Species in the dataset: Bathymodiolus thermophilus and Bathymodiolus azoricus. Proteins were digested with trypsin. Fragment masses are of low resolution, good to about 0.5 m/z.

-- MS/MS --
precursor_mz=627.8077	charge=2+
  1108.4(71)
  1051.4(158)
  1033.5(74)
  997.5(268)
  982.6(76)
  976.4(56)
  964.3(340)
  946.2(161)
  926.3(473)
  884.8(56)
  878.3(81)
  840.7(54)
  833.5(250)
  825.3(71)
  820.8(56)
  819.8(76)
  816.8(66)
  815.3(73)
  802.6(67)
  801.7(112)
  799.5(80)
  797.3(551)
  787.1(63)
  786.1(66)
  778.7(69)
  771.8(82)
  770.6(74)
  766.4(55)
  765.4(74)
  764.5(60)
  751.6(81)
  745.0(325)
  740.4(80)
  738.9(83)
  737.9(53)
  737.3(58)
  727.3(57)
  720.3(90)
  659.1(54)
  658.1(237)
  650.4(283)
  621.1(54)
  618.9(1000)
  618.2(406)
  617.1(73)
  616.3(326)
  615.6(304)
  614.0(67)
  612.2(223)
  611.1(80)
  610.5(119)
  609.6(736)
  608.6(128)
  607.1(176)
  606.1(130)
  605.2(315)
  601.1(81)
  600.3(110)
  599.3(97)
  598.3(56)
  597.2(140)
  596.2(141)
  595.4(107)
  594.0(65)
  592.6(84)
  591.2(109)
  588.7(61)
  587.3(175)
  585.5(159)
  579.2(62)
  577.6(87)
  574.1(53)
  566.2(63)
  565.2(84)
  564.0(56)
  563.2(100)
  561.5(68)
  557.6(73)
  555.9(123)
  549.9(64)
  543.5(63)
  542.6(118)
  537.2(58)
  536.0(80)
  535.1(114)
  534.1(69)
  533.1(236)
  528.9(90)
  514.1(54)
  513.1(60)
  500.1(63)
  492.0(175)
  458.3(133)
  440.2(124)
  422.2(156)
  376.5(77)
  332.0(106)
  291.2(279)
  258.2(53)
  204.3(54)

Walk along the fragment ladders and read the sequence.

With m/z 627.8077 and charge 2+, the precursor has a neutral mass of 1253.601 Da.

Beginning at water plus a proton (19.018), read the y ions from the C-terminus:
y2 204.3: +185.3 = tentatively A + N, or G + K/Q, order unknown
y3 291.2: +86.9 = S
y4 422.2: +131.0 = M
y5 535.1: +112.9 = L/I
y6 650.4: +115.3 = D
y7 797.3: +146.9 = F
y8 926.3: +129.0 = E
y9 997.5: +71.2 = A
MH+ exceeds the last y ion by 257.1, corresponding to tentatively A + W, or E + K/Q, or R + T, order unknown

Series: b; read from: N-terminus; start: a proton (1.007):
b? 258.2: +257.2 = tentatively A + W, or E + K/Q, or R + T, order unknown
b? 458.3: +200.1 = tentatively A + E, or C + P, or L/I + S, or T + V, order unknown
b? 605.2: +146.9 = F
b? 720.3: +115.1 = D
b? 833.5: +113.2 = L/I
b? 964.3: +130.8 = M
b? 1051.4: +87.1 = S
b? 1108.4: +57.0 = G
Step from the last b ion to MH+ less water: 128.2 = K/Q

Putting the steps together: [257.2 Da]AEFDLMSG(K/Q). This is not a full sequence. Each L may be isoleucine.

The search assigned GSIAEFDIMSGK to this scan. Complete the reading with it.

GSI accounts for the 257.2 gap (calc. 257.138).
Calculated mass 1253.596 Da; observed 1253.601 Da.

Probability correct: 99%
Labelled peaks:
204.3: y2
258.2: b3
291.2: y3
422.2: y4
440.2: b5-H2O
458.3: b5
535.1: y5
555.9: y10^2+
587.3: b6-H2O
599.3: y11^2+
605.2: b6
606.1: b6 iso1
618.9: prec-H2O^2+
650.4: y6
720.3: b7
797.3: y7
833.5: b8
926.3: y8
964.3: b9
997.5: y9
1033.5: b10-H2O
1051.4: b10
1108.4: b11